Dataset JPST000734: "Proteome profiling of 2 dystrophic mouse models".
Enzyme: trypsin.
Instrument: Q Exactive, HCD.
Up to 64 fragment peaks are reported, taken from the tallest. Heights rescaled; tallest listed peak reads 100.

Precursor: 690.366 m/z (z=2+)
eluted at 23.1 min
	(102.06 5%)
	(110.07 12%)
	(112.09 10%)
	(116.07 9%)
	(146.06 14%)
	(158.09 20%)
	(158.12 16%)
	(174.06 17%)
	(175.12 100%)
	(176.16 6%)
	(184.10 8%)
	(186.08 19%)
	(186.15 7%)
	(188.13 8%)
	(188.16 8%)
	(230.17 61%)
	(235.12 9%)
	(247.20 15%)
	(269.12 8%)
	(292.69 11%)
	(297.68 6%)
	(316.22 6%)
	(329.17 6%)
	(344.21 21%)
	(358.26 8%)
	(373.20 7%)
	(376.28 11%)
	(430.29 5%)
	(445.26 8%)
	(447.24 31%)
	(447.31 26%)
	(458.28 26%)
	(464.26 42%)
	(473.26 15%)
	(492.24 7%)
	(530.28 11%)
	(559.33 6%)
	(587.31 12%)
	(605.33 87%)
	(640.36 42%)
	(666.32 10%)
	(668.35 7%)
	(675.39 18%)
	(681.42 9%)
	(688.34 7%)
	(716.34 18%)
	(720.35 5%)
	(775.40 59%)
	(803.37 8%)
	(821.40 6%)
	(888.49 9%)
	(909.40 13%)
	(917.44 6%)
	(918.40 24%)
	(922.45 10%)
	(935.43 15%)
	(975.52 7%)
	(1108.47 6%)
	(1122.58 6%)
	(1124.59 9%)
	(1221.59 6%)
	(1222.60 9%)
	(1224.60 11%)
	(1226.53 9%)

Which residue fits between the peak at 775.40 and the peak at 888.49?
The gap is 113.09, which matches leucine or isoleucine (L/I), residue mass 113.08.

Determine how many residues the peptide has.
A total of 9 residues.

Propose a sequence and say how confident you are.
(+229.16)-K(+100.02)TTDISTER (high, 90%)

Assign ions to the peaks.
175.12	y1
492.24	y4
605.33	y5
720.35	y6
821.40	y7
922.45	y8
458.28	b1
559.33	b2
775.40	b4
888.49	b5
975.52	b6
158.09	y1-NH3
587.31	y5-H2O
530.28	b7-NH3^2
430.29	a1
102.06	immonium E
112.09	immonium R-NH3
230.17	whole tag

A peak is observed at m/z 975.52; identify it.
m/z 975.52 corresponds to b6, i.e. the first 6 residues (KTTDIS), charge 1+.